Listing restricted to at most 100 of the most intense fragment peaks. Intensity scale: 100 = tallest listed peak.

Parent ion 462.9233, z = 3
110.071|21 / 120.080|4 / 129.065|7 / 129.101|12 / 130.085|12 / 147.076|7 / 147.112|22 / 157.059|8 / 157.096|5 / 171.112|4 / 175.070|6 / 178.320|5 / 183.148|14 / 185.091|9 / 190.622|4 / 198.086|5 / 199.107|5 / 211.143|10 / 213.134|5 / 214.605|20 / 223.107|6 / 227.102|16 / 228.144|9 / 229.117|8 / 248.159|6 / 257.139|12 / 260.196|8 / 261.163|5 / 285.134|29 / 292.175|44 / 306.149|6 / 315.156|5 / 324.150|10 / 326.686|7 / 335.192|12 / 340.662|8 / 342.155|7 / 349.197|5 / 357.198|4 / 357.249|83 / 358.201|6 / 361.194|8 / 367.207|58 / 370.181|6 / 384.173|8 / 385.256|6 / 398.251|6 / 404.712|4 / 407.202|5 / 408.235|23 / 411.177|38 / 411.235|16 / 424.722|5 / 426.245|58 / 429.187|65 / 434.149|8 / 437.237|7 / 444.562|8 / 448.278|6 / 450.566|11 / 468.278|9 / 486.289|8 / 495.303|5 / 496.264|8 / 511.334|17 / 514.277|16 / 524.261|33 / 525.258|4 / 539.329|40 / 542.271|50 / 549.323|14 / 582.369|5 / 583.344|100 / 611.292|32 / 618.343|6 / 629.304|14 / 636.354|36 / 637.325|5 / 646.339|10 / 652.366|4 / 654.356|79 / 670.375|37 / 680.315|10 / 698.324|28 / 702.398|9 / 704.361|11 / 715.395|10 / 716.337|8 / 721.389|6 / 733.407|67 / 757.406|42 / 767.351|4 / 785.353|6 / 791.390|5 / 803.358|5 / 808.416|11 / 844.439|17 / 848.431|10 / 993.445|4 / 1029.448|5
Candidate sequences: {"RAPTLDPSTLSTK": "99%"}
Modified residues: none
Theoretical neutral mass: 1385.7514 Da
Mass error: -2.4 ppm
Matched intensity: 32%
Bonds covered: 10 of 12
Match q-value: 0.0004
Precursor neutral mass: 1385.748 Da
Order not shown by the fragments: R1-A2, P3-T4
Explained peaks: 147.11 is y1+ +K, 248.16 is y2+ +T, 335.19 is y3+ +S, 448.28 is y4+ +L, 549.32 is y5+ +T, 636.35 is y6+ +S, 733.41 is y7+ +P, 367.21 is y7++, 848.43 is y8+ +D, 424.72 is y8++, 228.14 is b2+ +RA, 426.25 is b4+ +PT, 539.33 is b5+ +L, 654.36 is b6+ +D, 129.10 is y1-H2O+, 130.09 is y1-NH3+, 618.34 is y6-H2O+, 715.40 is y7-H2O+, 358.20 is y7-H2O++, 408.24 is b4-H2O+, 261.16 is b5-H2O++, 637.33 is b6-NH3+, 398.25 is a4+, 511.33 is a5+
Probably co-isolated: HFGSLSSSPEPIK (3+), giving 260.20 is y2+, 285.13 is b2+, 342.16 is b3+, 357.25 is y3+, 429.19 is b4+, 486.29 is y4+, 542.27 is b5+, 583.34 is y5+, 629.30 is b6+, 670.38 is y6+, 716.34 is b7+, 757.41 is y7+, 844.44 is y8+

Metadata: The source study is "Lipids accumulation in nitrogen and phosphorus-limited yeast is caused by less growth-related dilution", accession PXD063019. Species listed for the study: Yarrowia lipolytica and Rhodotorula toruloides. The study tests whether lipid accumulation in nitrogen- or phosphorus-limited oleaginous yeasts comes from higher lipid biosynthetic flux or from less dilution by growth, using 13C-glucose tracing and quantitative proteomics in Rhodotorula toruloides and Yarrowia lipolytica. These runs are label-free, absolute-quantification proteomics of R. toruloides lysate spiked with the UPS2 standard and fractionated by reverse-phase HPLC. Conditions of this sample: strain: IFO0880; material: cells; method: label-free data-dependent acquisition, Orbitrap Fusion Lumos. The protease here was trypsin. Fragmented by HCD.